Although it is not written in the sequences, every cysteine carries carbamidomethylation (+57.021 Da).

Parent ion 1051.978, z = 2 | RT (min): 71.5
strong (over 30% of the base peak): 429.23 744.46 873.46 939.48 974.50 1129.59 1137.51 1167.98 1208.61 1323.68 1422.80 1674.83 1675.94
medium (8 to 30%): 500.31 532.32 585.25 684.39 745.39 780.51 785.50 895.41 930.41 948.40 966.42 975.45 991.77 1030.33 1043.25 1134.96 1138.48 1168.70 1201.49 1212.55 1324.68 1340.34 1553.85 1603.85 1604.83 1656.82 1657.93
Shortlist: {"SLMAFMVDAYTEDEAPNAK": "very high"}
Calculated mass: 2101.9336 Da; Cleavages seen: 10 of 18; Species: Cutibacterium granulosum; Observed mass: 2101.941 Da; Order not shown by the fragments: S1-F5, D13-E14, P16-K19
Interpreted peaks: y4 at 429.23 | y5 at 500.31 | b5-18 at 532.32 | y7 at 744.46 | y7 isotope at 745.39 | b7 at 780.51 | y8 at 873.46 | b8 at 895.41 | b9-18 at 948.40 | b9 at 966.42 | y9 at 974.50 | y9 isotope at 975.45 | parent-18^2 at 1043.25 | b10 at 1129.59 | y10 at 1137.51 | y10 isotope at 1138.48 | y11 at 1208.61 | b11-18 at 1212.55 | y12 at 1323.68 | y12 isotope at 1324.68 | y13 at 1422.80 | y14 at 1553.85 | b14 at 1603.85 | b14 isotope at 1604.83 | b15-18 at 1656.82 | b15-18 isotope at 1657.93 | b15 at 1674.83 | b15 isotope at 1675.94

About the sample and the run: Sample from Cutibacterium granulosum DSM 20700. The protease here was trypsin. Fragmentation by CID; spectra measured on Orbitrap Fusion Lumos. Fragment tolerance: 0.5 m/z.